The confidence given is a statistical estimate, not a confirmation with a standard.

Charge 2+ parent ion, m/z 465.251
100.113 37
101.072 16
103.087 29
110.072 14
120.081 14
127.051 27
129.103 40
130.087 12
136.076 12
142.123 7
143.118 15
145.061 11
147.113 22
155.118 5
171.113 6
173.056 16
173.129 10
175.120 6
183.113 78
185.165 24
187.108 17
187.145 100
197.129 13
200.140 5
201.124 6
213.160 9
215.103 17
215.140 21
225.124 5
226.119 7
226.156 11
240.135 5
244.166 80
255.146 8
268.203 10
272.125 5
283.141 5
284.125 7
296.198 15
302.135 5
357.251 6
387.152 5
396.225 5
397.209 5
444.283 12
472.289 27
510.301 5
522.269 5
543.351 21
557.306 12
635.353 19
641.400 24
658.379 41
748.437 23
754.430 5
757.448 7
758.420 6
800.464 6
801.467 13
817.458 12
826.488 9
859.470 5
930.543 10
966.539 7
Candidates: unassigned
Measured neutral mass: 928.487 Da

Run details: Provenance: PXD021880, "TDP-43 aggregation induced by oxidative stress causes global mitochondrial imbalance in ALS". Sampled organism(s): Mus musculus. Digestion protease: trypsin. Which instrument? Q Exactive HF. Processing: isotope clusters collapsed and converted to charge 1; other peaks left as measured.